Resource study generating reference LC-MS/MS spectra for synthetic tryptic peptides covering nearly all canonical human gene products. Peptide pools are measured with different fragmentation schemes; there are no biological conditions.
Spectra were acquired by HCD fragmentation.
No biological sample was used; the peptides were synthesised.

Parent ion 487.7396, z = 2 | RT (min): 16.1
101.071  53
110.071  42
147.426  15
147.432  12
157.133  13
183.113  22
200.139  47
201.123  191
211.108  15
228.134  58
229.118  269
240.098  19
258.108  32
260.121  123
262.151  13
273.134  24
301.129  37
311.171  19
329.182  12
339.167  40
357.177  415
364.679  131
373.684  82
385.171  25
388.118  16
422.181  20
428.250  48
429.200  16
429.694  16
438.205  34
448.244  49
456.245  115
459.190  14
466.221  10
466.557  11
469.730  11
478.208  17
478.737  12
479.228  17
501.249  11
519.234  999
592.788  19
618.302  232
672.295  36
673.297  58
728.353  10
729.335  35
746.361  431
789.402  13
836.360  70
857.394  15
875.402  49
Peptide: VEQVPC(cam)SR
Reliability: 0.99
Elemental formula: C39H67N13O14S; Matched intensity: 87%; Observed mass: 973.465 Da; Residues the ladder does not order: S7-R8
Identified fragments: 519.234 -> y4; 746.361 -> y6; 357.177 -> b3; 229.118 -> b2; 618.302 -> y5; 201.123 -> a2; 364.679 -> y6-H2O^2; 260.121 -> y4^2; 456.245 -> b4; 373.684 -> y6^2; 228.134 -> int(QV); 101.071 -> Q immonium; 875.402 -> y7; 428.250 -> a4; 200.139 -> int(QV-CO); 339.167 -> b3-H2O; 729.335 -> y6-NH3; 438.205 -> y7^2; 258.108 -> int(EQ); 422.181 -> y3; 240.098 -> int(EQ-H2O); 479.228 -> precursor-NH3^2; 429.200 -> y7-H2O^2; 429.694 -> y7-NH3^2; 857.394 -> y7-H2O; 211.108 -> b2-H2O; 262.151 -> y2; 478.737 -> precursor-H2O^2; 329.182 -> a3; 728.353 -> y6-H2O